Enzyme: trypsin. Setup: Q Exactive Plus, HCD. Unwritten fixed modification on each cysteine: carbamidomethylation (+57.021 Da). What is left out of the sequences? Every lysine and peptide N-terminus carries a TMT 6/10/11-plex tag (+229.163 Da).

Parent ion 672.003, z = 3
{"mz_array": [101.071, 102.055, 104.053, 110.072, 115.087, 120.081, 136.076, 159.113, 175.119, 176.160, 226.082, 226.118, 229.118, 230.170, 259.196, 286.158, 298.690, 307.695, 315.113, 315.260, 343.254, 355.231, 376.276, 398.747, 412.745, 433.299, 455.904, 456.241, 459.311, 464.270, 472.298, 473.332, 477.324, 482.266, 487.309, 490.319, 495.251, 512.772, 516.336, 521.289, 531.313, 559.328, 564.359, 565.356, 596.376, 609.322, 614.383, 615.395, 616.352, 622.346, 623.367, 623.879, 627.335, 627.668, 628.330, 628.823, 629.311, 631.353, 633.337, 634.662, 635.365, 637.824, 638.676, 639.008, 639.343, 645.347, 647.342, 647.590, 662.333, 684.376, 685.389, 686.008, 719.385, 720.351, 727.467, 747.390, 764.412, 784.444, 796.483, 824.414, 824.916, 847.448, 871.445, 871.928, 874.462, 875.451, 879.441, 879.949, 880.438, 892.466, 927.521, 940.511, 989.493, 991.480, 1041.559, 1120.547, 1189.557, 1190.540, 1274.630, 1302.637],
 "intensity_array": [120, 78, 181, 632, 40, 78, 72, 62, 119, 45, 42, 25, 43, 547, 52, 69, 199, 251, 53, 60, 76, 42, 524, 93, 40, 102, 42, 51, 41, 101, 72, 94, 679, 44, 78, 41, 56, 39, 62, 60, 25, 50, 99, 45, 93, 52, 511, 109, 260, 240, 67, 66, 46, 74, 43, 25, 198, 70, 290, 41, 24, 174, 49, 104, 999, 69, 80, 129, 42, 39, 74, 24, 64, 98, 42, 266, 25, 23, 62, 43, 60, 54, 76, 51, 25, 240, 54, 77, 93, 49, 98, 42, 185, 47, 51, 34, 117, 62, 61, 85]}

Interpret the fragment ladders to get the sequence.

Since the precursor at m/z 672.003 has charge 3+, its neutral mass is 2012.987 Da.

y ions: C-terminus first, starting mass water plus a proton (19.018):
y1 376.276: +357.258 = K(+229.16)
y2 477.324: +101.048 = T
y3 614.383: +137.059 = H
y4 727.467: +113.084 = L/I
Interval from the last y ion to the full peptide (MH+): 1286.53 = a gap, left open

b fragments, read from the N-terminus, starting with one proton (1.007):
b1 343.254: +342.247 = L/I with the terminal +229.16
b2 472.298: +129.044 = E
b3 559.328: +87.030 = S
b4 616.352: +57.024 = G
b5 747.390: +131.038 = M
b6 875.451: +128.061 = Q
b7 989.493: +114.042 = N

The complement of y 727.467 lies 298.04 from b 989.493: a gap, left open

So far the sequence reads LESGMQN<gap 298.04>LHTK, with masses in place of the unread parts. L = Leu or Ile.

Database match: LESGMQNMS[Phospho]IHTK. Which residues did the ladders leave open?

MS[Phospho] weighs 298.039, for the gap of 298.04.
Peptide mass: 2012.983 Da (calculated).

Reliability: 99%
Peaks accounted for: 639.343: precursor-H3PO4+++, 477.324: y2+, 110.072: imm H, 230.170: whole tag, 376.276: y1+, 614.383: y3+, 747.390: b5+, 616.352: b4+, 307.695: y3++, 875.451: b6+, 298.690: y3-H2O++, 989.493: b7+, 104.053: imm M, 101.071: imm Q, 1189.557: b9-H3PO4+, 464.270: y6-H3PO4++, 720.351: b11-H3PO4++, 927.521: y6-H3PO4+, 596.376: y3-H2O+, 398.747: y5-H3PO4++, 1302.637: b10-H3PO4+, 102.055: imm E, 343.254: b1+, 472.298: b2+, 796.483: y5-H3PO4+, 521.289: y7-H3PO4++, 315.260: a1+, 559.328: b3+, 355.231: y4-H2O++, 727.467: y4+, 459.311: y2-H2O+